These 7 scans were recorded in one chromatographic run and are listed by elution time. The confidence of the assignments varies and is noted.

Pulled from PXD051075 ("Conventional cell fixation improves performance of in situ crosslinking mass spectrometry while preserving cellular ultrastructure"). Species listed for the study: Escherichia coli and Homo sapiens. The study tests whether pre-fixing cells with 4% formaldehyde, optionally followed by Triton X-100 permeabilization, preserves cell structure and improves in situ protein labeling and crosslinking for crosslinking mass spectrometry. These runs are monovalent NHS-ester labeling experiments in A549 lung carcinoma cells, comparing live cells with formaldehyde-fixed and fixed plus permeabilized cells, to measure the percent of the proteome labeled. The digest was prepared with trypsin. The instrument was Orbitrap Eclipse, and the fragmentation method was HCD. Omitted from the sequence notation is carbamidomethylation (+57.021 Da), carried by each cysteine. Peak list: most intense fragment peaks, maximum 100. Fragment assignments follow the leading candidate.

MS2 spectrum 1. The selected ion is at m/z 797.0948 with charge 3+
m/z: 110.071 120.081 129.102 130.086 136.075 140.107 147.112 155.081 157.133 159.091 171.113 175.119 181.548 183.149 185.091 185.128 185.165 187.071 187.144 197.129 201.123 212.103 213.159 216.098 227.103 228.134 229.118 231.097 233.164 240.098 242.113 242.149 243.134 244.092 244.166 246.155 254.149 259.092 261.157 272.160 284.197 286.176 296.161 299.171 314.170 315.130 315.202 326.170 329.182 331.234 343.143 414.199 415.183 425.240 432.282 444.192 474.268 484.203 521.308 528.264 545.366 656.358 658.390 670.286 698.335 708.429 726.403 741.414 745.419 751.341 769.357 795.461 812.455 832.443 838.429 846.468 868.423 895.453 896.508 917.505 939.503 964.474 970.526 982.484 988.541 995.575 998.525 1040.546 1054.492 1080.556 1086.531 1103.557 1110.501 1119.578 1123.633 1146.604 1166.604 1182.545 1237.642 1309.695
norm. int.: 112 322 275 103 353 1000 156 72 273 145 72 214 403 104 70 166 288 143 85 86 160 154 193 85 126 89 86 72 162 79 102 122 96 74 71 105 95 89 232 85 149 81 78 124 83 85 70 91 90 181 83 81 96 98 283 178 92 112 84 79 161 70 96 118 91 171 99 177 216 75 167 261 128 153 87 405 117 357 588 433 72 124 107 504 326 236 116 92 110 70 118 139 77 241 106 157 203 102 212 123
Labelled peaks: 147.112 [y1 +K], 331.234 [y2 +K(prop)], 432.282 [y3 +T], 545.366 [y4 +L], 708.429 [y5 +Y], 795.461 [y6 +S], 896.508 [y7 +T], 995.575 [y8 +V], 1123.633 [y9 +Q], 1309.695 [y11 +GE], 213.159 [b2 +LV], 129.102 [y1-18], 130.086 [y1-17], 745.419 [y13-18^2], 964.474 [b9-17], 1119.578 [b11-18], 185.165 [a2], 315.130 [int. GEQ], 326.170 [int. PEV], 329.182 [int. QVT], 343.143 [int. PNM], 414.199 [int. VGEQ], 425.240 [int. PEVV], 444.192 [int. PNMT], 670.286 [int. PNMTPE], 136.075 [Y immonium]
Assignment: LVPNMTPEVVGEQVTSYLTK(prop)K
Estimated confidence: 90%
Alternatives: -
Modifications: propionylation on K20; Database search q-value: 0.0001; Neutral mass: 2388.263 Da

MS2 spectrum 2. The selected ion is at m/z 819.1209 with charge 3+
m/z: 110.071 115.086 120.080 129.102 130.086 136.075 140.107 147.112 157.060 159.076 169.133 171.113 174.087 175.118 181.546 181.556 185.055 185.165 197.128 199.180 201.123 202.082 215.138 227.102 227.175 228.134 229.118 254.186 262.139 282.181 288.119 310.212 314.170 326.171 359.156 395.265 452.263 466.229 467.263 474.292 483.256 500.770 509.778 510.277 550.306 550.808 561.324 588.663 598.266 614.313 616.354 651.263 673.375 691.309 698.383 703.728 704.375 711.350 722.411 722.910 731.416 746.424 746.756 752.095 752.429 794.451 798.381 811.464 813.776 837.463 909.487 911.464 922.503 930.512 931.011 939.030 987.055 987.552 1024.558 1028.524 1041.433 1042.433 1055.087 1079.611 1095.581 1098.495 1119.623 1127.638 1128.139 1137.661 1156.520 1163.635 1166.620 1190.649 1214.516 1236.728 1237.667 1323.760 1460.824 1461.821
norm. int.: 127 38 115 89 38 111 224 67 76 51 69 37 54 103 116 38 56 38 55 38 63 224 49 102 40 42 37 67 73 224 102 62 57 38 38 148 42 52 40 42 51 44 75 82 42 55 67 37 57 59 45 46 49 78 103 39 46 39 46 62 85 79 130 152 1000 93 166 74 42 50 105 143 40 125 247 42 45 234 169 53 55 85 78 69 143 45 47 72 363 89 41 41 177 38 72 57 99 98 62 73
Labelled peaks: 147.112 [y1 +K], 262.139 [y2 +D], 474.292 [y4 +LV], 561.324 [y5 +S], 698.383 [y6 +H], 811.464 [y7 +L], 1137.661 [y10 +LNV], 1236.728 [y11 +V], 1323.760 [y12 +S], 1460.824 [y13 +H], 837.463 [y15^2 +NV], 930.512 [y16^2 +W], 987.055 [y17^2 +I], 1127.638 [y19^2 +PK(prop)], 752.095 [y19^3], 202.082 [b2 +SN], 483.256 [b4 +PK(prop)], 129.102 [y1-18], 130.086 [y1-17], 185.055 [b2-17], 466.229 [b4-17], 174.087 [a2], 395.265 [int. PK(prop)I], 794.451 [int. PK(prop)IWNV], 110.071 [H immonium], 931.011 [y16^2 iso1], 1461.821 [y13 iso1]
Assignment: SNPK(prop)IWNVHSVLNVLHSLVDK
Estimated confidence: 90%
Alternatives: -
Modifications: propionylation on K4; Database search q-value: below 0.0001; Neutral mass: 2454.341 Da

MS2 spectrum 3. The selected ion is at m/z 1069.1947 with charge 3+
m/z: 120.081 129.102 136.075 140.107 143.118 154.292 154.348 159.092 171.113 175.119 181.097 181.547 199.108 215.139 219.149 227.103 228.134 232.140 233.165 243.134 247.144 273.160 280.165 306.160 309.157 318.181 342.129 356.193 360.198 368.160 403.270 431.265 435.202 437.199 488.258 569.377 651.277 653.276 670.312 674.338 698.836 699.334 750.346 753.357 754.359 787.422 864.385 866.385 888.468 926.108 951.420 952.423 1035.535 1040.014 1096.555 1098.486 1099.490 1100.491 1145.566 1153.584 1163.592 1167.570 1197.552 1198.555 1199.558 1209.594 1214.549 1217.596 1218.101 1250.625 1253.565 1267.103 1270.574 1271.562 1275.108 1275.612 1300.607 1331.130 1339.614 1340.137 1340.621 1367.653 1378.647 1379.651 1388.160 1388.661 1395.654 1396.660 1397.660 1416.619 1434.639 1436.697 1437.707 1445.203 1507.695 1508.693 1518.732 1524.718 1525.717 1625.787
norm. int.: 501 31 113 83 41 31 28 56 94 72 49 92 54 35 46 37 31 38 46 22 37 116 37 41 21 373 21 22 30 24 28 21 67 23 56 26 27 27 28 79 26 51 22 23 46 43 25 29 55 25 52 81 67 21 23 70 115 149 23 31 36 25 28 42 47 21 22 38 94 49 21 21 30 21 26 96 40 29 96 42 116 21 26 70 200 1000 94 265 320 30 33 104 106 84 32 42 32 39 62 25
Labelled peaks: 175.119 [y1 +R], 232.140 [y2 +G], 360.198 [y3 +Q], 488.258 [y4 +Q], 674.338 [y5 +W], 787.422 [y6 +L], 888.468 [y7 +T], 1035.535 [y8 +F], 1163.592 [y9 +Q], 1250.625 [y10 +S], 1436.697 [y11 +W], 1217.596 [y19^2], 1275.108 [y20^2 +D], 1388.160 [y22^2 +PE], 171.113 [b2 +GL], 318.181 [b3 +F], 431.265 [b4 +L], 1331.130 [y21-17^2], 1379.651 [y22-17^2], 1396.660 [b12-17], 698.836 [b12-17^2], 143.118 [a2], 403.270 [a4], 342.129 [int. PED], 120.081 [F immonium], 159.092 [W immonium], 1218.101 [y19^2 iso1], 1397.660 [b12-17 iso1], 1437.707 [y11 iso1]
Assignment: GLFLPEDENLREK(prop)GDWSQFTLWQQGR
Estimated confidence: 85%
Alternatives: -
Modifications: propionylation on K13; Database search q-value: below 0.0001; Neutral mass: 3204.562 Da

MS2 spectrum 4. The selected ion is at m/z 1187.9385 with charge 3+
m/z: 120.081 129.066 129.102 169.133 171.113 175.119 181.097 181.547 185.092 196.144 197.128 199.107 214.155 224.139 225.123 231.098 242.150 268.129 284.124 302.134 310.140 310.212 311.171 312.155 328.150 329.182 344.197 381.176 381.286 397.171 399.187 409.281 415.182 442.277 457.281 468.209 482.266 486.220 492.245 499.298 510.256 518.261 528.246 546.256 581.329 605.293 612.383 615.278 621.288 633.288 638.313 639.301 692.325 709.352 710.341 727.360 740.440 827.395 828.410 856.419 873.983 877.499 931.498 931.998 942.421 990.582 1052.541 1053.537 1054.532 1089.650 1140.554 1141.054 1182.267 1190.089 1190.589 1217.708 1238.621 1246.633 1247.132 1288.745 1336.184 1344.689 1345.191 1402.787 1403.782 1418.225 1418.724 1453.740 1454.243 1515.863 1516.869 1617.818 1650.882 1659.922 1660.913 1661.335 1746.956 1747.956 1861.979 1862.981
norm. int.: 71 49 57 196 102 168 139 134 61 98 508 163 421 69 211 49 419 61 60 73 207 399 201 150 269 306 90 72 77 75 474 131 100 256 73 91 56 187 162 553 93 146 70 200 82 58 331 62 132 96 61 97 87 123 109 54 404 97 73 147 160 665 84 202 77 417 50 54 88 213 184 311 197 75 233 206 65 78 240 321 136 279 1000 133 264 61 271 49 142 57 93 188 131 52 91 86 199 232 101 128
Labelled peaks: 175.119 [y1 +R], 442.277 [y4 +PGL], 499.298 [y5 +G], 612.383 [y6 +L], 740.440 [y7 +Q], 877.499 [y8 +H], 990.582 [y9 +I], 1089.650 [y10 +V], 1217.708 [y11 +Q], 1288.745 [y12 +A], 1402.787 [y13 +N], 1515.863 [y14 +L], 1659.922 [y16 +GS], 1746.956 [y17 +S], 873.983 [y17^2], 1861.979 [y18 +N(deam)], 931.498 [y18^2], 1054.532 [y20^2 +MD], 1140.554 [y22^2 +GD], 1190.089 [y23^2 +V], 1246.633 [y24^2 +L], 1344.689 [y26^2 +PV], 1418.225 [y27^2 +F], 1453.740 [y28^2 +A], 242.150 [b2 +QL], 329.182 [b3 +S], 727.360 [b7], 1336.184 [y26-17^2], 224.139 [b2-18], 225.123 [b2-17], 311.171 [b3-18], 312.155 [b3-17], 510.256 [b5-17], 638.313 [b6-18], 639.301 [b6-17], 709.352 [b7-18], 710.341 [b7-17], 856.419 [b8-18], 1052.541 [b10-18], 214.155 [a2], 1182.267 [precursor-17^3], 169.133 [int. PV-28], 171.113 [int. LG], 181.097 [int. PT-18], 185.092 [int. SP], 197.128 [int. PV], 199.107 [int. PT], 231.098 [int. TE], 284.124 [int. TEA-18], 302.134 [int. TEA], 310.140 [int. PTE-18], 310.212 [int. PVL], 328.150 [int. PTE], 344.197 [int. FPV], 399.187 [int. PTEA], 409.281 [int. PVLV], 415.182 [int. SPTE], 457.281 [int. FPVL], 546.256 [int. PTEAF], 581.329 [int. PVLVGD], 120.081 [F immonium], 1053.537 [b10-18 iso1], 1141.054 [y22^2 iso1], 1454.243 [y28^2 iso1], 1516.869 [y14 iso1], 1660.913 [y16 iso1], 1747.956 [y17 iso1], 1862.981 [y18 iso1]
Assignment: QLSPTEAFPVLVGDMDN(deam)SGSLNAQVIHQLGPGLR
Estimated confidence: 98%
Alternatives: -
Modifications: deamidation on N17; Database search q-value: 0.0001; Neutral mass: 3560.794 Da

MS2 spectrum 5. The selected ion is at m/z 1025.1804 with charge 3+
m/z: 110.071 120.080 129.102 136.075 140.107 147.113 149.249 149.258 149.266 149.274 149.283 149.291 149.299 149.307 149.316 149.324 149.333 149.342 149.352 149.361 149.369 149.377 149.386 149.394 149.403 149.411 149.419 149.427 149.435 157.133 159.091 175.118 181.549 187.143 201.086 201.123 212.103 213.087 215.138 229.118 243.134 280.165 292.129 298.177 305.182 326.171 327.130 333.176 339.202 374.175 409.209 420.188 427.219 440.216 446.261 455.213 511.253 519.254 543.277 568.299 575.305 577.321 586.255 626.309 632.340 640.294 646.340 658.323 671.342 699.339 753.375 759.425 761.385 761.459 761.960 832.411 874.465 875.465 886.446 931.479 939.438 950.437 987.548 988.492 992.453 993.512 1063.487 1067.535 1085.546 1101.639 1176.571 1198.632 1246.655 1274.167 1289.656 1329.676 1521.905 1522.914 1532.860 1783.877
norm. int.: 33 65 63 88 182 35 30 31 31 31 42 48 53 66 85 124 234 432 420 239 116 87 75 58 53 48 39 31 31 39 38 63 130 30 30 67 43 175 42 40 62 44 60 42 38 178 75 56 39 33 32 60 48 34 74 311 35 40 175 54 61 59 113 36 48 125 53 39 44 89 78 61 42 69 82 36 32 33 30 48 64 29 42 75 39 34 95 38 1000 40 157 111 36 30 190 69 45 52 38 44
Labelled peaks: 147.113 [y1 +K], 333.176 [y3 +GE], 446.261 [y4 +I], 575.305 [y5 +E], 646.340 [y6 +A], 759.425 [y7 +L], 931.479 [y9 +GD], 988.492 [y10 +G], 1085.546 [y11 +P], 543.277 [y11^2], 1198.632 [y12 +L], 1329.676 [y13 +M], 1783.877 [y17], 292.129 [b2 +YQ], 420.188 [b3 +Q], 519.254 [b4 +V], 632.340 [b5 +L], 761.385 [b6 +E], 832.411 [b7 +A], 992.453 [b8 +C], 1063.487 [b9 +A], 1176.571 [b10 +L], 1289.656 [b11 +L], 129.102 [y1-18], 1067.535 [y11-18], 212.103 [int. PGG], 326.171 [int. LPD], 327.130 [int. PGGD], 374.175 [int. LEM], 440.216 [int. PGGDL], 455.213 [int. PDLE], 511.253 [int. PGGDLA], 586.255 [int. PDLEM], 699.339 [int. PDLEML], 136.075 [Y immonium]
Assignment: YQQVLEACALLPDLEMLPGGDLAEIGEK isolated at M+1
Estimated confidence: 99%
Alternatives: -
Modifications: only the fixed ones; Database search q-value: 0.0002; Neutral mass: 3072.519 Da (M+1 peak)

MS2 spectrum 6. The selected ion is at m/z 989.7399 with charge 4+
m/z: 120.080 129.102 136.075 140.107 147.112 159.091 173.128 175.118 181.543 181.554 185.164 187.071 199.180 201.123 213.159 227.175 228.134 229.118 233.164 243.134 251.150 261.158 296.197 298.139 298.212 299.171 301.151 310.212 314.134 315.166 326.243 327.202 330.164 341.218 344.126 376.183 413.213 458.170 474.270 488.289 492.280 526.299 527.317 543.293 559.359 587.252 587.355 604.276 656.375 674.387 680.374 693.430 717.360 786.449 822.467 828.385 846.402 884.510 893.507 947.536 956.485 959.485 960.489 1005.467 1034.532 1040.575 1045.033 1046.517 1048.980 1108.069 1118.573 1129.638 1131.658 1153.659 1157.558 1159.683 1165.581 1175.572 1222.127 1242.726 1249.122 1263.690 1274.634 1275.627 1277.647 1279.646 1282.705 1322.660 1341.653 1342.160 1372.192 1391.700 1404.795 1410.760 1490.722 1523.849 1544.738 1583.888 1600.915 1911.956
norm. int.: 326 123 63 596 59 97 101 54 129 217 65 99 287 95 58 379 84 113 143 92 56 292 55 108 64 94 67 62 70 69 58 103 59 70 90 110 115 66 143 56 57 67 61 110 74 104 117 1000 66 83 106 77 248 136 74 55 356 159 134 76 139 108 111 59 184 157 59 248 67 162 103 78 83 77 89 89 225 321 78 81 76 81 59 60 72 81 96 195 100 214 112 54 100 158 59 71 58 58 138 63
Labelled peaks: nothing assigned
Assignment: none found
Neutral mass: 3954.930 Da

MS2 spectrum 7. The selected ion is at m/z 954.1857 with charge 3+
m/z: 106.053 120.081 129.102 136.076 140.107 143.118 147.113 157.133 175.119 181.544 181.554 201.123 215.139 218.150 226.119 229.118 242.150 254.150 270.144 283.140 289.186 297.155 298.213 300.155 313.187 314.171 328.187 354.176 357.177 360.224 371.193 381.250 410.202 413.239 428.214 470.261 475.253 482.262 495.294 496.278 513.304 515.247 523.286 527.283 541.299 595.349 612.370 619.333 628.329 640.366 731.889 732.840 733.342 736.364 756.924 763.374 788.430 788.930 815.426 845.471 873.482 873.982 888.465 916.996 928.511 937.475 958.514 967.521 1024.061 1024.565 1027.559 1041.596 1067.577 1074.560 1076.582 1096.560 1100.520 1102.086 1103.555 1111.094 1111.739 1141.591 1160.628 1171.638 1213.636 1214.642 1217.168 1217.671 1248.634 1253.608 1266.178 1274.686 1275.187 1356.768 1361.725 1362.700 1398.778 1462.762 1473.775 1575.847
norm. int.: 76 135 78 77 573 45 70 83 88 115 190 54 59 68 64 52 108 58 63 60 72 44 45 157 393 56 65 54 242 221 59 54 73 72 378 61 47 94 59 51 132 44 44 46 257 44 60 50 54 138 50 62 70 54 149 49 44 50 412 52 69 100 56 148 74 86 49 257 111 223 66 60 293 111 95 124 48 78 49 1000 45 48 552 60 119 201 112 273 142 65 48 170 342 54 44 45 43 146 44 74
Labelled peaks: 147.113 [y1 +K], 218.150 [y2 +A], 289.186 [y3 +A], 360.224 [y4 +A], 475.253 [y5 +D], 1076.582 [y11], 1248.634 [y13 +GD], 1361.725 [y14 +I], 1462.762 [y15 +T], 731.889 [y15^2], 1575.847 [y16 +L], 788.430 [y16^2], 873.482 [y18^2 +GL], 916.996 [y19^2 +S], 967.521 [y20^2 +T], 1024.061 [y21^2 +L], 1067.577 [y22^2 +S], 1111.094 [y23^2 +S], 1160.628 [y24^2 +V], 1217.168 [y25^2 +L], 1274.686 [y26^2 +D], 313.187 [b3 +AGK(prop)], 428.214 [b4 +D], 541.299 [b5 +L], 640.366 [b6 +V], 1398.778 [b14], 129.102 [y1-18], 201.123 [y2-17], 958.514 [y20-18^2], 1102.086 [y23-18^2], 1266.178 [y26-17^2], 410.202 [b4-18], 523.286 [b5-18], 513.304 [a5], 612.370 [a6], 215.139 [int. LT], 229.118 [int. DL], 242.150 [int. GK(prop)], 300.155 [int. K(prop)D], 328.187 [int. DLV], 357.177 [int. GK(prop)D], 371.193 [int. ALDA], 413.239 [int. K(prop)DL], 470.261 [int. GK(prop)DL], 120.081 [F immonium], 788.930 [y16^2 iso1], 873.982 [y18^2 iso1], 1024.565 [y21^2 iso1], 1217.671 [y25^2 iso1], 1275.187 [y26^2 iso1]
Assignment: AGK(prop)DLVSSLTSGLLTIGDRFGGALDAAAK
Estimated confidence: 90%
Alternatives: -
Modifications: propionylation on K3; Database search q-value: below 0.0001; Neutral mass: 2859.535 Da